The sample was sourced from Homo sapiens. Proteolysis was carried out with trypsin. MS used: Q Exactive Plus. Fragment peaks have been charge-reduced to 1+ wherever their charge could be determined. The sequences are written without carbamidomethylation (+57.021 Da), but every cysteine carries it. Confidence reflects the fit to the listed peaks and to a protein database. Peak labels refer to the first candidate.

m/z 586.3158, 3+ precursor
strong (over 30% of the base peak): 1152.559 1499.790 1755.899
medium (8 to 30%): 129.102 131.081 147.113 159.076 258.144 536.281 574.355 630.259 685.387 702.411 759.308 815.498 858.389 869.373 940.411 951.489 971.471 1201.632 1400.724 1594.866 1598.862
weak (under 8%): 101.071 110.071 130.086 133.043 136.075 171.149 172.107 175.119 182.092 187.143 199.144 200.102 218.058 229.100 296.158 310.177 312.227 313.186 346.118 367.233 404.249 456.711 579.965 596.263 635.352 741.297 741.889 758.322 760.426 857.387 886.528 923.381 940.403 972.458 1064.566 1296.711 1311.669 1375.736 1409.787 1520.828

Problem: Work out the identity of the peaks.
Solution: 175.119: y1 | 536.281: y4 | 635.352: y5 | 951.489: y8 | 1064.566: y9 | 1201.632: y10 | 1400.724: y12 | 1499.790: y13 | 1598.862: y14 | 159.076: b2 | 258.144: b3 | 1311.669: y11-H2O | 741.889: y13-NH3^2+ | 131.081: a2 | 101.071: Q immonium | 110.071: H immonium

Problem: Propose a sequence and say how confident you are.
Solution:
* SAVVAQHLTNTVFVDR (confidence 0.99)

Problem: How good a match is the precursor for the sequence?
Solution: The calculated m/z comes out at 586.3162, for an error of -0.7 ppm.

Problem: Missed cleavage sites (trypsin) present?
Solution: Missed cleavages: none.

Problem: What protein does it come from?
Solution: Serine/arginine-rich splicing factor 11 (SRSF11, Q05519), residues 88 to 103.